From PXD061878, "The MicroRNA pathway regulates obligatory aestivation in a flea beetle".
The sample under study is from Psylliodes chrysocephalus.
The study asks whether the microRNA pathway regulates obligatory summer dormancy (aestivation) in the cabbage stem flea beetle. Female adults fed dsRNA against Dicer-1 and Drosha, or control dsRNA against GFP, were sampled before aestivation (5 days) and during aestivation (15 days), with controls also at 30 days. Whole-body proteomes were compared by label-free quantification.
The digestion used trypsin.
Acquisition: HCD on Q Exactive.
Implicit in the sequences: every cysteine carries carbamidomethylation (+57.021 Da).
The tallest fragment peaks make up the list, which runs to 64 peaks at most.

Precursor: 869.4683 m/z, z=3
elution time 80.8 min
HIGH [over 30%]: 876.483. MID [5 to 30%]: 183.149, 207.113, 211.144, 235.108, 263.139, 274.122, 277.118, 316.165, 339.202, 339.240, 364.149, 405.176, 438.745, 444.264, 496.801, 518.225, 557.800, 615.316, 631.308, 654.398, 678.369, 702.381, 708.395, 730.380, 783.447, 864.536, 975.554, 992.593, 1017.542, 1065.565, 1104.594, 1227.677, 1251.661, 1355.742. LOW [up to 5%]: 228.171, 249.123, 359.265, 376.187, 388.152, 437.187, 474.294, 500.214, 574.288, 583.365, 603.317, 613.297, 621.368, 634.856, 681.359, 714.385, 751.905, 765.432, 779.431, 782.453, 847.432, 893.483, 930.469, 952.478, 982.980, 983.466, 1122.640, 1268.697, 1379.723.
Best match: SFEPLKPFAPLQFEVPASFDLVK
Reliability: near certain, 99%
Chemical formula: C127H188N26O33
Calculated mass: 2605.3832 Da
Error: -0.1 ppm
Share of listed intensity explained: 80%
Backbone bonds with an ion: 15 of 22
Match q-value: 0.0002
Protein: Uncharacterized protein (PSYICH_LOCUS9432, A0A9P0CXP6)
Location: 120-142
Precursor neutral mass: 2605.383 Da
Residues whose order the peaks leave open: S1-F2, P4-L5, P7-A9, S18-F19, L21-K23
Annotation: 359.265 = y3+ | 474.294 = y4+ | 708.395 = y6+ | 779.431 = y7+ | 876.483 = y8+ | 438.745 = y8++ | 975.554 = y9+ | 1104.594 = y10+ | 1251.661 = y11+ | 1379.723 = y12+ | 235.108 = b2+ | 364.149 = b3+ | 574.288 = b5+ | 702.381 = b6+ | 1017.542 = b9+ | 557.800 = b10++ | 1227.677 = b11+ | 1355.742 = b12+ | 678.369 = b12++ | 751.905 = b13++ | 228.171 = y2-H2O+ | 681.359 = y12-H2O++ | 207.113 = a2+ | 183.149 = int PL-CO | 211.144 = int PL | 249.123 = int FE-CO | 277.118 = int FE | 316.165 = int PFA | 339.202 = int PLQ | 339.240 = int PLK | 376.187 = int FEV | 405.176 = int QFE | 444.264 = int KPFA | 518.225 = int PASFD | 583.365 = int PLKPF | 615.316 = int PLQFE | 631.308 = int PASFDL | 654.398 = int PLKPFA | 714.385 = int PLQFEV